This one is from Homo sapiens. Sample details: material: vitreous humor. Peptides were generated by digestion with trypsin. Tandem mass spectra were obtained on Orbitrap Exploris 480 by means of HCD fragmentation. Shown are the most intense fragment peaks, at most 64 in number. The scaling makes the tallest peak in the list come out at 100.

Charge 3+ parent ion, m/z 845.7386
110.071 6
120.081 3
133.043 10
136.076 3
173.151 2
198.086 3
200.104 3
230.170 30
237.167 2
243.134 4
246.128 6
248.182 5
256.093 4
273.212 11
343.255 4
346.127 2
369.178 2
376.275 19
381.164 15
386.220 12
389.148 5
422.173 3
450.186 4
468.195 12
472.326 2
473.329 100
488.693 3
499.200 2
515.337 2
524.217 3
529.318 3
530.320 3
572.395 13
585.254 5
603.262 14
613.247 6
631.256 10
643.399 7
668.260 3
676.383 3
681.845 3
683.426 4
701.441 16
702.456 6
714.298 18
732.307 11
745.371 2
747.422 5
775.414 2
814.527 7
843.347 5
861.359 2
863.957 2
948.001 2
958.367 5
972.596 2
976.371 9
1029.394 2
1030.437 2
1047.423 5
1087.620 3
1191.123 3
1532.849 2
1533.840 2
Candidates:
* (+229.16)-C(+47.98)SYTEDAQC(+57.02)IDGTIEVPK(+229.16) (0.90)
Modifications: a TMT 6/10/11-plex tag on the N-terminus, trioxidation on C1, carbamidomethylation on C9 and a TMT 6/10/11-plex tag on K18
Chemical formula: C100[13C]8H173N23[15N]2O40S2
Precursor mass error: +0.7 ppm
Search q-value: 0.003
Observed mass: 2534.194 Da
Peak annotations: y2 at 473.33, cleaved tag at 230.17, y1 at 376.28, b4-H2O at 714.30, y4 at 701.44, b1 at 381.16, a3 at 603.26, y3 at 572.40, b2 at 468.20, b4 at 732.31, b3 at 631.26, Imm-C(cam) at 133.04, b6 at 976.37, y5 at 814.53, b3-H2O at 613.25, b6-H2O at 958.37, b7 at 1047.42, b5-H2O at 843.35, internal-C(+57.02)ID at 389.15, internal-IE at 243.13, b2-H2O at 450.19, y4-H2O at 683.43, y8 at 1087.62, Imm-Y at 136.08, internal-AQ at 200.10, y7 at 972.60, y2++ at 237.17, internal-TED at 346.13, b7-H2O at 1029.39, b5 at 861.36